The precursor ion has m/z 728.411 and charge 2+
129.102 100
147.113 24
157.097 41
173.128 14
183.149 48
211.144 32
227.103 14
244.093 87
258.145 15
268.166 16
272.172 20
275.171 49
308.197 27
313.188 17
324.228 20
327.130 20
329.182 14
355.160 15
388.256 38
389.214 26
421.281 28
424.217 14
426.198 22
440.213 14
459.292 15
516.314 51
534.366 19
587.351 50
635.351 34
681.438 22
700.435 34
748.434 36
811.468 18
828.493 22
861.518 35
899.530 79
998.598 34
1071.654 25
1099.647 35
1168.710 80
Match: GDALTVAQLAGALGAK, 99%
Molecular formula: C63H110N18O21
Backbone bonds with an ion: 12 of 15
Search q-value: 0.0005
Protein match: Cyclic pyranopterin monophosphate synthase-like (LOC126912955, A0A9R0F742)
Species: Spodoptera frugiperda
Ion assignments: y1 (147.113); y3 (275.171); y4 (388.256); y5 (459.292); y6 (516.314); y7 (587.351); y8 (700.435); y9 (828.493); y10 (899.530); y11 (998.598); y12 (1099.647); b3 (244.093); y1-H2O (129.102); y3-NH3 (258.145); y9-NH3 (811.468); b5-H2O (440.213); AQL internal (313.188)

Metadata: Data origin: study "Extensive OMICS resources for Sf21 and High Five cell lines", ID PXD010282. Species in the dataset: Spodoptera frugiperda and Trichoplusia ni. Digestion: trypsin. These are deconvoluted peaks, so an ion of higher charge, the precursor included, can appear at its 1+ m/z.